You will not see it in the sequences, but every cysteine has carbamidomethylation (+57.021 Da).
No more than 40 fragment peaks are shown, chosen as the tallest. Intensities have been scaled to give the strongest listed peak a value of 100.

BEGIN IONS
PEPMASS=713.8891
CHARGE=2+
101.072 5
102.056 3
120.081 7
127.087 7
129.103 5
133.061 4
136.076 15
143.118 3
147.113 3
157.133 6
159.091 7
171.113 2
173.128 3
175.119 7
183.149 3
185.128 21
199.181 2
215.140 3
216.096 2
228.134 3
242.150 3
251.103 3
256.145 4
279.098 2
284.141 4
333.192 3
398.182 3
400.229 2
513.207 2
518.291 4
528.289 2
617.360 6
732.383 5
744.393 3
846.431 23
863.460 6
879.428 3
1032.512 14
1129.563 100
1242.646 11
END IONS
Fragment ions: 175.12 (y1 +R), 518.29 (y4 +ETL), 617.36 (y5 +V), 732.38 (y6 +D), 846.43 (y7 +N), 1032.51 (y8 +W), 1129.56 (y9 +P), 1242.65 (y10 +L), 185.13 (b2 +IA), 157.13 (a2), 215.14 (TL internal), 256.15 (PW-CO internal), 284.14 (PW internal), 398.18 (PWN internal), 513.21 (PWND internal), 102.06 (imm. E), 159.09 (imm. W)
Leading candidate: IALPWNDVETLR 0.99
Chemical formula: C65H103N17O19
Theoretical neutral mass: 1425.7616 Da
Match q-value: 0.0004
From protein: Adenine deaminase (PA0148, Q9I6Y4)
Taxon: Pseudomonas aeruginosa
Observed mass: 1425.764 Da
Stretches of unproven order: I1-A2, E9-L11

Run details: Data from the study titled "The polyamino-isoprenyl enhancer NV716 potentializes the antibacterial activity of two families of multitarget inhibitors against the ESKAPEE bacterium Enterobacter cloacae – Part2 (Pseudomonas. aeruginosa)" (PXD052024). The biological source of the sample is Pseudomonas aeruginosa BWHPSA046. Experimental condition: strain: PAO1; material: total cell lysate; extract: streptavidin enrichment of desthiobiotin-clicked proteins. Peptides were produced with trypsin as the protease. For these measurements the instrument was Q Exactive Plus. Processing: isotope clusters collapsed and converted to charge 1; other peaks left as measured.